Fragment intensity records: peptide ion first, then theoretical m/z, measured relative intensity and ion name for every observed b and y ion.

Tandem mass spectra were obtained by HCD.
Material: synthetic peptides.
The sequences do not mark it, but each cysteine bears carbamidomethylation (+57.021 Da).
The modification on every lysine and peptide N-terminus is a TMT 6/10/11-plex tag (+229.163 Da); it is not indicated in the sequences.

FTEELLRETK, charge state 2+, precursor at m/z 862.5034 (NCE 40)
376.276 77 y(1)
377.239 57 b(1)
477.323 53 y(2)
478.286 21 b(2)
494.821 18 y(6)^2+
559.343 21 y(7)^2+
559.824 18 b(7)^2+
606.366 40 y(3)
607.329 52 b(3)
623.864 7 y(8)^2+
674.388 7 y(9)^2+
736.371 100 b(4)
762.467 16 y(4)
849.456 67 b(5)
875.551 14 y(5)
962.540 45 b(6)
988.635 31 y(6)
1117.678 23 y(7)
1118.641 19 b(7)
1246.720 14 y(8)
1347.768 35 y(9)
1348.731 27 b(9)

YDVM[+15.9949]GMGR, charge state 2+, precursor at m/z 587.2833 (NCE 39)
175.119 50 y(1)
232.140 9 y(2)
363.181 5 y(3)
393.234 20 b(1)
420.202 16 y(4)
508.260 100 b(2)
567.238 2 y(5)
607.329 31 b(3)
666.306 8 y(6)
754.364 4 b(4)
781.333 3 y(7)
811.386 10 b(5)
942.426 3 b(6)
999.448 2 b(7)

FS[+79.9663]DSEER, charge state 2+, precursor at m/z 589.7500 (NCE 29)
175.119 44 y(1)
304.162 100 y(2)
377.239 11 b(1)
433.204 5 y(3)
520.236 71 y(4)
544.237 8 b(2)
635.263 22 y(5)
659.264 30 b(3)
746.296 3 b(4)
802.261 1 y(6)
875.339 13 b(5)
1004.381 8 b(6)

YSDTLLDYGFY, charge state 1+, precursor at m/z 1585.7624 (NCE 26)
393.234 5 b(1)
480.266 3 b(2)
595.292 23 b(3)
696.340 11 b(4)
809.424 29 b(5)
922.508 37 b(6)
1037.535 100 b(7)
1200.599 40 b(8)
1257.620 25 b(9)
1404.688 34 b(10)

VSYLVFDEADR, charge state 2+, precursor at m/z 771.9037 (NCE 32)
175.119 100 y(1)
290.146 4 y(2)
329.239 53 b(1)
361.183 29 y(3)
416.271 25 b(2)
490.226 100 y(4)
579.334 32 b(3)
605.253 8 y(5)
692.418 57 b(4)
752.321 15 y(6)
791.486 59 b(5)
851.389 18 y(7)
938.555 14 b(6)
964.473 16 y(8)
1053.582 59 b(7)
1127.537 15 y(9)
1182.624 16 b(8)
1214.569 60 y(10)
1253.661 6 b(9)
1368.688 29 b(10)

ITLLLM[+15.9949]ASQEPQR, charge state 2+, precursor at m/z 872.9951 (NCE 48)
175.119 54 y(1)
303.178 5 y(2)
343.254 73 b(1)
400.230 86 y(3)
444.302 100 b(2)
529.273 5 y(4)
557.386 74 b(3)
657.331 10 y(5)
670.470 56 b(4)
744.363 8 y(6)
783.554 18 b(5)
815.401 13 y(7)

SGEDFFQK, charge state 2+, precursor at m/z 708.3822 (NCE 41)
317.202 15 b(1)
374.224 9 b(2)
376.276 30 y(1)
503.266 17 b(3)
504.334 19 y(2)
618.293 100 b(4)
651.403 14 y(3)
765.362 26 b(5)
798.471 18 y(4)
912.430 14 b(6)
913.498 6 y(5)
1040.489 7 b(7)
1042.541 2 y(6)
1099.562 4 y(7)

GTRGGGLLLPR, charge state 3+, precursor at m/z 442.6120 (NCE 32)
175.119 35 y(1)
249.674 2 y(4)^2+
272.172 33 y(2)
272.674 18 b(3)^2+
287.192 5 b(1)
301.185 2 b(4)^2+
306.216 2 y(5)^2+
329.695 2 b(5)^2+
358.206 5 b(6)^2+
385.256 34 y(3)
388.239 7 b(2)
414.748 34 b(7)^2+
469.798 4 y(9)^2+
471.290 100 b(8)^2+
498.340 65 y(4)
527.832 83 b(9)^2+
601.362 4 b(4)
611.424 14 y(5)
668.445 14 y(6)
725.467 11 y(7)
782.488 37 y(8)
828.489 12 b(7)
941.573 27 b(8)
1054.657 5 b(9)